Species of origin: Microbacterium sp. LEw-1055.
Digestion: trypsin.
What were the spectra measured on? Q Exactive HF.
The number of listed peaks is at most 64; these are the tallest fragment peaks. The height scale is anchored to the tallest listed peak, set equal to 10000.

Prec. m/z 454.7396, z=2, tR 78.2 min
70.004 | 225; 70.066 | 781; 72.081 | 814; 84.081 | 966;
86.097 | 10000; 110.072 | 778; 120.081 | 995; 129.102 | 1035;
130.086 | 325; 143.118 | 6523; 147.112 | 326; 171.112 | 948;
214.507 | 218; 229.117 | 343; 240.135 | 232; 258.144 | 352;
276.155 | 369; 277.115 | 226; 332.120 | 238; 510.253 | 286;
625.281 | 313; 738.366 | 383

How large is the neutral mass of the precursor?
907.465 Da [(m/z − 1.00728) × 2].

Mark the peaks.
147.11 y1 +K, 276.16 y2 +E, 510.25 y4 +SF, 625.28 y5 +D, 738.37 y6 +L, 171.11 b2 +GL, 129.10 y1-18, 130.09 y1-17, 258.14 y2-18, 143.12 a2, 229.12 internal LD, 277.12 internal FE, 84.08 immonium K-17, 86.10 immonium L/I, 120.08 immonium F

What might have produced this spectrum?
GLLDSFEK
Match probability: 0.99

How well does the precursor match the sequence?
The m/z calculates to 454.7398, so the error is -0.5 ppm.